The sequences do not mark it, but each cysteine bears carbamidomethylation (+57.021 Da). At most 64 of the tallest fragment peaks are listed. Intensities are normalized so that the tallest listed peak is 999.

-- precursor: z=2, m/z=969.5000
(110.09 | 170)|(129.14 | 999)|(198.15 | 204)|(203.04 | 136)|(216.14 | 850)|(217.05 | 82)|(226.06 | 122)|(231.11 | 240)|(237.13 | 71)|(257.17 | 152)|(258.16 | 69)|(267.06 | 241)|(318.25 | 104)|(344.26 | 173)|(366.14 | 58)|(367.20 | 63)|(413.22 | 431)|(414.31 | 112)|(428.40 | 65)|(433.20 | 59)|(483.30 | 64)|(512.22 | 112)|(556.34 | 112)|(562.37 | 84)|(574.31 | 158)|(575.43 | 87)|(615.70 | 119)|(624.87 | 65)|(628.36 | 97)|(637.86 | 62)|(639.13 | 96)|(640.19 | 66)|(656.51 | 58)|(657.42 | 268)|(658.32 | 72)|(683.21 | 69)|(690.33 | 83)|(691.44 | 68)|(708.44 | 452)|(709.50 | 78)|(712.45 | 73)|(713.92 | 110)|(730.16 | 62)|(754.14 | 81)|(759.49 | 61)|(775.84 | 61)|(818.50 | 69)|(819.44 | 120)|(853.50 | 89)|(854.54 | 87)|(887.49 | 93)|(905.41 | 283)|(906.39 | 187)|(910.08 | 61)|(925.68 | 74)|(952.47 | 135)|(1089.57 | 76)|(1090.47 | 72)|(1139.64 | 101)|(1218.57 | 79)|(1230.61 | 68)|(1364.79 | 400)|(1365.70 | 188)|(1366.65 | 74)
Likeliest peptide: TESKKPQSSEQPVVHEK
Certainty: 99%
Calculated monoisotopic mass: 1936.9854 Da
Mass error: +0.0 ppm
Matched intensity: 47%
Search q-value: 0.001
Protein match: Calpastatin (Cast, P51125)
Order taken from the database: T1-E2, P6-Q7, E10-Q11, P12-V13, H15-K17
Interpreted peaks: 413.22 y3 | 512.22 y4 | 708.44 y6 | 483.30 y8 2+ | 1139.64 y10 | 1364.79 y12 | 231.11 b2 | 318.25 b3 | 574.31 b5 | 1230.61 b11 | 713.92 b13 2+ | 129.14 y1-H2O | 690.33 y6-H2O | 818.50 y7-H2O | 819.44 y7-NH3 | 910.08 y16-H2O 2+ | 556.34 b5-H2O | 203.04 a2 | 110.09 imm. H | 414.31 y3 iso1 | 709.50 y6 iso1 | 1365.70 y12 iso1

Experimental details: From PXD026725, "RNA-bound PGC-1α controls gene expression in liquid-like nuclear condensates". The origin of the sample is Mus musculus. Digested with trypsin. Fragment m/z values are accurate only to about 0.5.